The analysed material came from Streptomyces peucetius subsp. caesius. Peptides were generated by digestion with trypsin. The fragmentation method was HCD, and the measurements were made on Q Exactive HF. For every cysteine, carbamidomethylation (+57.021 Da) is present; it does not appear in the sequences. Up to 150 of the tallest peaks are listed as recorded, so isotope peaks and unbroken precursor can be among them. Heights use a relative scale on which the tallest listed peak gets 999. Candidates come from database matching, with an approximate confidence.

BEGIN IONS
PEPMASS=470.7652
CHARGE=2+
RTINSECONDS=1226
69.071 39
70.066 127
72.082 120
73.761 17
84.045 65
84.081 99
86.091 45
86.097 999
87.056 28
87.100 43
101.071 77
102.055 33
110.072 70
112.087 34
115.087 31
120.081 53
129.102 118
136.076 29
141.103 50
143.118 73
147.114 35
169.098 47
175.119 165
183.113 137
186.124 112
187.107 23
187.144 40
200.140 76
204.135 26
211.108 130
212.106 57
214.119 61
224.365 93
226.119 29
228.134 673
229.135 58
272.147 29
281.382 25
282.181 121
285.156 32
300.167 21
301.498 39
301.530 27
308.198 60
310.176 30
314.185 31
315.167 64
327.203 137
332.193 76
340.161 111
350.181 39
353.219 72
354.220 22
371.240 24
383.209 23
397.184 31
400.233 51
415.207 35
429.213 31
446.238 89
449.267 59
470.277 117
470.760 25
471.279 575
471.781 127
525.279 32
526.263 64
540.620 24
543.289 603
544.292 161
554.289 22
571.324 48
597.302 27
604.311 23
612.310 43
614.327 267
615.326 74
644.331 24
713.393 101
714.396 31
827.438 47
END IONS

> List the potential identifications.
* INVAPNQGK [99%]

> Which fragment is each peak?
86.10 imm. L/I | 228.13 b(2) | 543.29 y(5) | 614.33 y(6) | 544.29 y(5)+i | 327.20 b(3) | 211.11 b(2)-17 | 70.07 imm. P | 72.08 imm. V | 129.10 y(1)-18 | 186.12 y(2)-18 | 340.16 int. PNQ | 713.39 y(7) | 84.08 imm. K-17 | 446.24 y(4) | 101.07 imm. Q | 200.14 a(2) | 332.19 y(3) | 615.33 y(6)+i | 84.05 imm. Q-17 | 315.17 y(3)-17 | 526.26 y(5)-17 | 214.12 int. NV | 229.14 b(2)+i | 141.10 int. AP-28 | 169.10 int. AP | 827.44 y(8) | 87.10 imm. L/I+i | 147.11 y(1) | 285.16 int. NVA | 429.21 y(4)-17 | 314.19 y(3)-18 | 397.18 int. PNQG | 714.40 y(7)+i | 310.18 b(3)-17 | 272.15 y(5)^2 | 87.06 imm. N | 597.30 y(6)-17 | 204.14 y(2) | 187.11 y(2)-17

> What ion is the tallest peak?
The peak at m/z 86.097 belongs to imm. L/I, i.e. the immonium ion of leucine or isoleucine.